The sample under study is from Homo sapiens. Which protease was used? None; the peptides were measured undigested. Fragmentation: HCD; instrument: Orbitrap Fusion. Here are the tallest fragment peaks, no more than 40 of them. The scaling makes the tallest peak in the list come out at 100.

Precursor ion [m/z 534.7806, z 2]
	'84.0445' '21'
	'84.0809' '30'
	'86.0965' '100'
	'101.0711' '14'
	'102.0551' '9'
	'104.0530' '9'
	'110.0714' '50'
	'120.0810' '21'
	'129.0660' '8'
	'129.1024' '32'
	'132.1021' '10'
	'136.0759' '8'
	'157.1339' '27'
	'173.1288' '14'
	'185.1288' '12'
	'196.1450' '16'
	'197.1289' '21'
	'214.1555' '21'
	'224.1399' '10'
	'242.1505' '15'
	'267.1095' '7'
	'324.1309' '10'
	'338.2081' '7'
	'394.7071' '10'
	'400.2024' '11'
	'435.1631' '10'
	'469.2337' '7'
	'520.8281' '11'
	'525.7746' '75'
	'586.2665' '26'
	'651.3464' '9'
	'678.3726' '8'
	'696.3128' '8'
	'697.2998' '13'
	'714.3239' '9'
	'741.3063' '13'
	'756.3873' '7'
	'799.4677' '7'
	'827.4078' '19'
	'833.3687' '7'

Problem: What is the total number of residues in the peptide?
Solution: Length: 9 residues.

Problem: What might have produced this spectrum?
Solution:
1) QLLQGEHML: 0.99

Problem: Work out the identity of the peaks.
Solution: imm. L/I 86.0965 | parent-H2O^2 525.7746 | imm. H 110.0714 | y5 586.2665 | a2 214.1555 | imm. E-H2O 84.0445 | y7 827.4078 | b2 242.1505 | a1 101.0711 | y6-NH3 697.2998 | y3 400.2024 | b2-H2O 224.1399 | y1 132.1021 | b7-H2O^2 394.7071 | int. GEH 324.1309 | b6-H2O 651.3464 | imm. M 104.0530 | imm. E 102.0551 | y6 714.3239 | y6-H2O 696.3128 | b8^2 469.2337 | b3-NH3 338.2081 | int. EH 267.1095

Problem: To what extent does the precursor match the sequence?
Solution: A theoretical m/z of 534.7790 puts the error at +3.1 ppm.

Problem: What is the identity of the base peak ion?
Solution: The peak at m/z 86.0965 comes from imm. L/I, that is, the immonium ion of leucine or isoleucine.

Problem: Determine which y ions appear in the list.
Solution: y1, y3, y5, y6 and y7.